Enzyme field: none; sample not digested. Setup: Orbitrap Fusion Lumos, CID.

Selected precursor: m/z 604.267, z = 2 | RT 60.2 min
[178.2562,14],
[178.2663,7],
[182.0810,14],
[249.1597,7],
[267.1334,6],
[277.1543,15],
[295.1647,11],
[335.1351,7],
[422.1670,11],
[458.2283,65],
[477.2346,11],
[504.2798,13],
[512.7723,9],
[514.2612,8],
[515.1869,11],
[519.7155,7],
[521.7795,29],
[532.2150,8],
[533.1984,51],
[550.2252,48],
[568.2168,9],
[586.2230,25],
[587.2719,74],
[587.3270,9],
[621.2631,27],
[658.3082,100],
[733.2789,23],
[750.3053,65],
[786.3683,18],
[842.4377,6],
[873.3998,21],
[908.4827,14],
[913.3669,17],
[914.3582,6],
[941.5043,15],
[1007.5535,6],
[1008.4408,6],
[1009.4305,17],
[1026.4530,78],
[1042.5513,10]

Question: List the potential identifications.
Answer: GNYSGAAEYLY
Reliability: 99%

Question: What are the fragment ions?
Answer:
y5 658.3082
b10 1026.4530
y4 587.2719
y3 458.2283
b8 750.3053
b6-NH3 533.1984
b6 550.2252
b7 621.2631
b8-NH3 733.2789
y8 873.3998
y7 786.3683
b10-NH3 1009.4305
b9 913.3669
y2-H2O 277.1543
y1 182.0810
internal AEYL 477.2346
b4 422.1670
y2 295.1647
b6-H2O 532.2150
b3 335.1351
b10-H2O 1008.4408
Probably mixed in: AEVGDTIRVTF, charge 2, m/z 604.32; its peaks: y2 267.1334, b8 842.4377, y8 908.4827, b9 941.5043, y9 1007.5535, b10 1042.5513